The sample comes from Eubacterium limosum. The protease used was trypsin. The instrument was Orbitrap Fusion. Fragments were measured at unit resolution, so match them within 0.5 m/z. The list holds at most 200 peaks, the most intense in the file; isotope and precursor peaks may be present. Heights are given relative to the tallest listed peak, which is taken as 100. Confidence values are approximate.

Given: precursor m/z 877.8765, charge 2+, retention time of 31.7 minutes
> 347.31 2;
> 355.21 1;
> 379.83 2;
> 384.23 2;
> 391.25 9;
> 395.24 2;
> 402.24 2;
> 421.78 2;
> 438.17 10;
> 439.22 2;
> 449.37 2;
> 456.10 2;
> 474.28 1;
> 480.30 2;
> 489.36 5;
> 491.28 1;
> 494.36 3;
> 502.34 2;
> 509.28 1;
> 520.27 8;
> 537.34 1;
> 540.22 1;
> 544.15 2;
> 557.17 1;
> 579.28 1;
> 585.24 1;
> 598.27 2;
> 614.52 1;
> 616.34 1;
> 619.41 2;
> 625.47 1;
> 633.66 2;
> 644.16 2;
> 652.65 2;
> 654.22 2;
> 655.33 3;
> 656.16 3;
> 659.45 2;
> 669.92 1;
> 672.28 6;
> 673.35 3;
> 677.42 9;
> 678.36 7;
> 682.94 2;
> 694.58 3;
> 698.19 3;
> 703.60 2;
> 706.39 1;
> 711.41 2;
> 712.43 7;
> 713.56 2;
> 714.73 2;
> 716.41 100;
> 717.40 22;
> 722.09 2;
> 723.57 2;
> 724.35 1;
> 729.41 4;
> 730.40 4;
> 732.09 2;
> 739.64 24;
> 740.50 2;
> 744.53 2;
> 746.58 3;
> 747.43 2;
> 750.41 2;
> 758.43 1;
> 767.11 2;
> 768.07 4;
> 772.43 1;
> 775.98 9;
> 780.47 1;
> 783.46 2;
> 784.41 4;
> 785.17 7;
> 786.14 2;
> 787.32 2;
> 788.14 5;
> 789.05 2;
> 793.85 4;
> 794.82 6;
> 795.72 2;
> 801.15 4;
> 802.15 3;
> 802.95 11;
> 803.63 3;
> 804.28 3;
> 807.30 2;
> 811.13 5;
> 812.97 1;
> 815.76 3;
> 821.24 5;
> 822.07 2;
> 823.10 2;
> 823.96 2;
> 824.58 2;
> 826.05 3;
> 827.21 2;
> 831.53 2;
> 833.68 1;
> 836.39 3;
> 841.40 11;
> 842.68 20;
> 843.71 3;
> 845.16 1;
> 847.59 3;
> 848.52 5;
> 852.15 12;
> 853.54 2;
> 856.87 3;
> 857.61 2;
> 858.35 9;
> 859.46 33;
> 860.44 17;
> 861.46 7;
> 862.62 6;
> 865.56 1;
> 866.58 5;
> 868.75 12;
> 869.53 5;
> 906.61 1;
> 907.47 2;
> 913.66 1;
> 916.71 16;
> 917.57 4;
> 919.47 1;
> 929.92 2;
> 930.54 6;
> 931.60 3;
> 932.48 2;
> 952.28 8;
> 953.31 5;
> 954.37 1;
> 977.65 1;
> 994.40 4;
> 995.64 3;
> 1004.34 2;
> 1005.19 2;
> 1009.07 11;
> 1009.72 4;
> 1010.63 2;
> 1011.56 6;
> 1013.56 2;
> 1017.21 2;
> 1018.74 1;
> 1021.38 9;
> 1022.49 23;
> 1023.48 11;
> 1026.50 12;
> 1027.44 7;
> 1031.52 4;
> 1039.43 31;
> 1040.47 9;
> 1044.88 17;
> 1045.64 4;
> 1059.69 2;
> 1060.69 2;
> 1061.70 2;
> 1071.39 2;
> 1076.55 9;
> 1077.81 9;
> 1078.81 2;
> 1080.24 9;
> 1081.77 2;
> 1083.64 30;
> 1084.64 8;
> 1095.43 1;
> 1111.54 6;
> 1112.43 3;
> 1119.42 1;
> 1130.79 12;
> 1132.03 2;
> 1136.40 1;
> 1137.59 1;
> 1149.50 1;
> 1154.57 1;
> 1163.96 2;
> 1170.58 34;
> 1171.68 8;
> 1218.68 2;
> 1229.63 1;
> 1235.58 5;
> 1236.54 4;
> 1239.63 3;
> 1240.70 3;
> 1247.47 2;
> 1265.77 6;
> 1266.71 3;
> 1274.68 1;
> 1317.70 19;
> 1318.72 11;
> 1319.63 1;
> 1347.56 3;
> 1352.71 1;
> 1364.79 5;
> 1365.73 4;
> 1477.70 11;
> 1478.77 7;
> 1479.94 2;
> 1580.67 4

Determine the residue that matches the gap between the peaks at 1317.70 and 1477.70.
Gap: 160.00 | Match: cysteine (C) with carbamidomethylation | Residue mass: 160.03

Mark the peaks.
391.25  y3 +SER
520.27  y4 +E
619.41  y5 +V
716.41  y6 +P
1026.50  y8 +FY
1083.64  y9 +G
1170.58  y10 +S
1317.70  y11 +F
1477.70  y12 +C[Carbamidomethyl]
739.64  y12^2
438.17  b3 +NYC[Carbamidomethyl]
672.28  b5 +FS
729.41  b6 +G
1039.43  b8 +FY
1235.58  b10 +PV
1580.67  b13 +ESE
654.22  b5-H2O
655.33  b5-NH3
858.35  b7-H2O
1021.38  b8-H2O
1022.49  b8-NH3
1347.56  b11-NH3
868.75  prec-H2O^2
439.22  b3 isotope
673.35  b5 isotope
717.40  y6 isotope
1023.48  b8-NH3 isotope
1027.44  y8 isotope
1040.47  b8 isotope
1084.64  y9 isotope
1171.68  y10 isotope
1236.54  b10 isotope
1318.72  y11 isotope
1478.77  y12 isotope

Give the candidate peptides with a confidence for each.
NYC[Carbamidomethyl]FSGFYPVESER
How sure: 99%

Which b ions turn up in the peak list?
b3, b5, b6, b8, b10 and b13.

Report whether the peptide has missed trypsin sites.
No missed cleavages.